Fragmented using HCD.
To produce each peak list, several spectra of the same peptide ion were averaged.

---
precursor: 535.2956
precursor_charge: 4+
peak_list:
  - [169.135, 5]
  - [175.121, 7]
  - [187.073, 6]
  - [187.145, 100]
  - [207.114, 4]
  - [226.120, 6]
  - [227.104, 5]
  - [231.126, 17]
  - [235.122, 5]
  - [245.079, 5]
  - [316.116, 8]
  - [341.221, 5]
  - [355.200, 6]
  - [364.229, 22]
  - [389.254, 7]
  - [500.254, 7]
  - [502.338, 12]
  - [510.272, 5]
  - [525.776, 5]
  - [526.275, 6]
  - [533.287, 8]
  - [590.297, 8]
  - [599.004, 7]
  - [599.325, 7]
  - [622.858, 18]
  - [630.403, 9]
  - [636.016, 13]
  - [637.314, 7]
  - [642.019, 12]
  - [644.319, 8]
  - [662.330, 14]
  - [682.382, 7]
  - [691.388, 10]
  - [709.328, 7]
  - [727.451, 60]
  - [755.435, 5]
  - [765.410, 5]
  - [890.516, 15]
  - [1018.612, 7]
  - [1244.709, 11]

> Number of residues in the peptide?
Peptide length = 18 residues.

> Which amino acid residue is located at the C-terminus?
Arginine (R).

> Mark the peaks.
- 175.121: y1 +R
- 389.254: y3 +TI
- 502.338: y4 +L
- 630.403: y5 +Q
- 727.451: y6 +P
- 364.229: y6^2
- 890.516: y7 +Y
- 1018.612: y8 +K
- 1244.709: y10 +PE
- 622.858: y10^2
- 691.388: y11^2 +H
- 755.435: y12^2 +K
- 599.004: y15^3 +DAV
- 642.019: y16^3 +E
- 682.382: y11-H2O^2
- 187.145: a2
- 187.073: internal-DA
- 226.120: internal-PQ
- 227.104: internal-PE
- 235.122: internal-HP
- 245.079: internal-ED
- 316.116: internal-EDA
- 355.200: internal-PEK

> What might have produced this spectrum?
TLEDAVKHPEKYPQLTIR (99%)

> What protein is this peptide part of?
Autonomous glycyl radical cofactor (grcA, P68066), residues 82 to 99.

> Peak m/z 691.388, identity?
Ion y11^2 is the peak at m/z 691.388: the last 11 residues (HPEKYPQLTIR), charge 2+.

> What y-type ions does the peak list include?
y1, y3, y4, y5, y6, y7, y8, y10, y11, y12, y15 and y16.